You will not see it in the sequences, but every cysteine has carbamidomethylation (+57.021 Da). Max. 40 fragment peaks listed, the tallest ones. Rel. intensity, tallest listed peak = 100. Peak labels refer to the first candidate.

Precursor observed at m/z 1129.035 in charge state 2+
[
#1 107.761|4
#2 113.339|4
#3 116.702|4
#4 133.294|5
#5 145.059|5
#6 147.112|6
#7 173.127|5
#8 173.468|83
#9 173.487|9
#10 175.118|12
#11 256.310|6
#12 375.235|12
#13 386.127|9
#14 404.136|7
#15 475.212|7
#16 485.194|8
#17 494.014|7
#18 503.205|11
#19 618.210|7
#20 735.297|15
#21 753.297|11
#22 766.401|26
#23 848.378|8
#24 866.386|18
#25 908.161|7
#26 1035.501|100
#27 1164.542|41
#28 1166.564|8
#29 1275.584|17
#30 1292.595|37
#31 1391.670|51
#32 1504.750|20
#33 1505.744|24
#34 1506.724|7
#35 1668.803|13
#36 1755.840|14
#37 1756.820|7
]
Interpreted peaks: 175.12 = y1 +R, 375.24 = y3 +SI, 766.40 = y6 +YEV, 1035.50 = y9 +PGD, 1164.54 = y10 +E, 1292.60 = y11 +Q, 1391.67 = y12 +V, 1504.75 = y13 +I, 404.14 = b5, 503.21 = b6 +V, 753.30 = b8 +SY, 866.39 = b9 +I, 1275.58 = y11-NH3, 386.13 = b5-H2O, 485.19 = b6-H2O, 848.38 = b9-H2O, 145.06 = a2, 475.21 = a6, 1505.74 = y13 M+1
Call: DGSSGVSYIVQEPGDYEVSIR
Probability: 99%
Modified residues: none | Backbone bonds with an ion: 10 of 20 | Residues whose order the peaks leave open: D1-G5, S7-Y8, P13-D15, Y16-V18, S19-I20

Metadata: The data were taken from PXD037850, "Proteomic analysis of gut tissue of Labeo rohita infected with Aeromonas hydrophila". Biological source: Labeo rohita. Sample conditions: material: intestine tissue; treatment: vehicle (PBS injection); time: 48 hours post infection. Cleaved with trypsin. Spectra were recorded on Orbitrap Fusion using HCD fragmentation.